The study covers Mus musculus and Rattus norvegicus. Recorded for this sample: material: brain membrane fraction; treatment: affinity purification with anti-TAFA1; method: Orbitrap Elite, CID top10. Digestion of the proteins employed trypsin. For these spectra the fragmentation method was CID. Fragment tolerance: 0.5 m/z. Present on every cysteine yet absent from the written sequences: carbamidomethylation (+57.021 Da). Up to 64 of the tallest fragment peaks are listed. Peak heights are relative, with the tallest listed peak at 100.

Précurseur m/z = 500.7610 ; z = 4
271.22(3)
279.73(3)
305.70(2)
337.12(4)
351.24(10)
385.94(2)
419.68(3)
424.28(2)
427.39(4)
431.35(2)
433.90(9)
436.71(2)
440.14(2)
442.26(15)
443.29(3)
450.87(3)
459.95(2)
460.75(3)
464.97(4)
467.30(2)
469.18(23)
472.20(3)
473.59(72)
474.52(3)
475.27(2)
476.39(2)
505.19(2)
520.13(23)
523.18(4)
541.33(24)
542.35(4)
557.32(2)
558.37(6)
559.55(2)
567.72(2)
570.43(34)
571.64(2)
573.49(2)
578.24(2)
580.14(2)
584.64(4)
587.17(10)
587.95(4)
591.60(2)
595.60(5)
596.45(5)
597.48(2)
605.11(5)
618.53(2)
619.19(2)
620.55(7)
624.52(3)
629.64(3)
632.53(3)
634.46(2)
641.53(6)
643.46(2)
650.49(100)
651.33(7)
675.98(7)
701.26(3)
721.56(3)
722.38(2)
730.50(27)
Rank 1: KIAEVCCTSIVYATEKK
Reliability: 0.50
Alternatives: KLAEVCCTSIVYATEKK (confidence 0.50)
Precursor neutral mass: 1999.015 Da
Annotated peaks (best match): b6++ 351.24; y11+++ 433.90; b4 442.26; b4 iso1 443.29; y9++ 520.13; b5 541.33; b5 iso1 542.35; y10++ 570.43; y15+++ 587.17; y11++ 650.49; y12++ 730.50